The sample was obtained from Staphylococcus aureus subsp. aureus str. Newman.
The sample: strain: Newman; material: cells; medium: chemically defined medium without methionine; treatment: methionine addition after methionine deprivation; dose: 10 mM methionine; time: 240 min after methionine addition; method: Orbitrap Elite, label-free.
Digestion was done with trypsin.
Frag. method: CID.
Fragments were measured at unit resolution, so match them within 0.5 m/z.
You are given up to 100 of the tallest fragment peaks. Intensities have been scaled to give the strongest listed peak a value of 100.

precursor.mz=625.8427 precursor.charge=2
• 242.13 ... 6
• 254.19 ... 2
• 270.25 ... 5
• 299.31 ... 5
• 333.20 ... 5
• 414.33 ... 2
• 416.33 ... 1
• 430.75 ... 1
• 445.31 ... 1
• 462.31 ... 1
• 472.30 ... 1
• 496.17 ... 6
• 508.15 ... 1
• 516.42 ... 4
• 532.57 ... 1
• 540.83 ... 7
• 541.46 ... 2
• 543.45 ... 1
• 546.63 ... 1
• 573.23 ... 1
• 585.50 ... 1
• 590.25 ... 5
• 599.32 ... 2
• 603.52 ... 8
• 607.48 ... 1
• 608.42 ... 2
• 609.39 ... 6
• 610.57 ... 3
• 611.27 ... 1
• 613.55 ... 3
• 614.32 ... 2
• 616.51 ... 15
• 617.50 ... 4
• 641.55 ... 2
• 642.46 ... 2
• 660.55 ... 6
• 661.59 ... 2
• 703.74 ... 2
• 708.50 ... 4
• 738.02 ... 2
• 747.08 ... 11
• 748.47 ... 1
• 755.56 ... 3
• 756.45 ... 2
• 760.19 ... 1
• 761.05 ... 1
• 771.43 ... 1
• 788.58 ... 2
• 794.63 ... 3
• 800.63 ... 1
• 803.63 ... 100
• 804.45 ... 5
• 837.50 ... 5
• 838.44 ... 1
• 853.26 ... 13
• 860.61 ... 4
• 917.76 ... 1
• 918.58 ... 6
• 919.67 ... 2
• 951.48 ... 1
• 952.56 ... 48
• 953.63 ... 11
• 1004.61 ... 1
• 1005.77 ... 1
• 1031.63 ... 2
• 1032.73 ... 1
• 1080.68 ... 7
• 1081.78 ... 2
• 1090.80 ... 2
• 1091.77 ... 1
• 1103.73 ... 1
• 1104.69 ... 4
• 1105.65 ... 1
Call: [Carbamidomethyl]-IKDEVLYWK (favoured)
Measured neutral mass: 1249.671 Da
Assignments: 299.31 b2; 333.20 y2; 540.83 y8^2+; 609.39 y4; 610.57 y4 isotope; 616.51 precursor-H2O^2+; 708.50 y5; 755.56 b6; 837.50 y6; 838.44 y6 isotope; 918.58 b7; 919.67 b7 isotope; 952.56 y7; 953.63 y7 isotope; 1080.68 y8; 1081.78 y8 isotope; 1104.69 b8; 1105.65 b8 isotope